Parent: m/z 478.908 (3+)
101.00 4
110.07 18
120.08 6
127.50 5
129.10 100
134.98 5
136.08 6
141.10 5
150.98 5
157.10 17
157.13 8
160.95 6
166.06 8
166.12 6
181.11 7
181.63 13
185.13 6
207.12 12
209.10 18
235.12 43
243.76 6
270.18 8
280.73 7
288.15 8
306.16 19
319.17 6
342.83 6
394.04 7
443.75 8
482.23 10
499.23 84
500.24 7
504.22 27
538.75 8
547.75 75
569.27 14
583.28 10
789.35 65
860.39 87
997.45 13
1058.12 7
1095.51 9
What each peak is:
  319.17 y3 +SGR
  482.23 y4 +Y
  569.27 y5 +S
  789.35 y7 +GY
  860.39 y8 +A
  997.45 y9 +H
  499.23 y9++
  547.75 y10++ +P
  157.10 b2 +GV
  270.18 b3 +I
  538.75 y10-H2O++
  129.10 a2
  157.13 int(IA-CO)
  181.11 int(HA-CO)
  185.13 int(IA)
  207.12 int(PH-CO)
  209.10 int(HA)
  235.12 int(PH)
  306.16 int(APH)
  110.07 immonium H
  136.08 immonium Y
Match: GVIAPHAGYSYSGR, confident
Mods: none
Theoretical neutral mass: 1433.7052 Da
Intensity explained: 79%
Cleavages seen: 9 of 13
Order not shown by the fragments: G1-V2, G8-Y9, S12-R14

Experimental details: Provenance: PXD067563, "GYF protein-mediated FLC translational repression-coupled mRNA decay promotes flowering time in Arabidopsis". In terms of species, the sample is from Arabidopsis thaliana. The sample: material: seedlings; time: 1 week old; genotype: wild type; treatment: GFP-Trap pull-down; extract: GFP-Trap immunoprecipitate, on-bead digest. Digestion: trypsin. Fragment spectra were generated by HCD and measured on Orbitrap Eclipse.